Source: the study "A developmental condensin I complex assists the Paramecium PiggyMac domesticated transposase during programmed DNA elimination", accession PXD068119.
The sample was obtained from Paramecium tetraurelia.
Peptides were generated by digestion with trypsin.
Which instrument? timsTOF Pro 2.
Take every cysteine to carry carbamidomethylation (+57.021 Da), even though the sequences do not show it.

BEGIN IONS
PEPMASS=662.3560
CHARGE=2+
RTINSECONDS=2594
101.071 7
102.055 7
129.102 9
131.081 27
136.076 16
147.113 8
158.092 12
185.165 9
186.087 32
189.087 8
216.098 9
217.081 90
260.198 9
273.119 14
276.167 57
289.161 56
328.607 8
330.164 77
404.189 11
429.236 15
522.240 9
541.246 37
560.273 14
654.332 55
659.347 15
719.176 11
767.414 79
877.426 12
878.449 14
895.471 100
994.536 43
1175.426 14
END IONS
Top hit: SELVQLLHDNR, probability 0.99
Molecular formula: C56H94N18O19; Calculated mass: 1322.6943 Da; Share of listed intensity explained: 69%; Bond coverage: 8 of 10
Assigned peaks:
m/z 895.47: y7
m/z 217.08: b2
m/z 767.41: y6
m/z 330.16: b3
m/z 289.16: y2
m/z 654.33: y5
m/z 994.54: y8
m/z 541.25: y4
m/z 429.24: b4
m/z 878.45: y7-NH3
m/z 158.09: y1-NH3
m/z 404.19: y3
m/z 189.09: a2
m/z 102.06: imm. E
m/z 101.07: imm. Q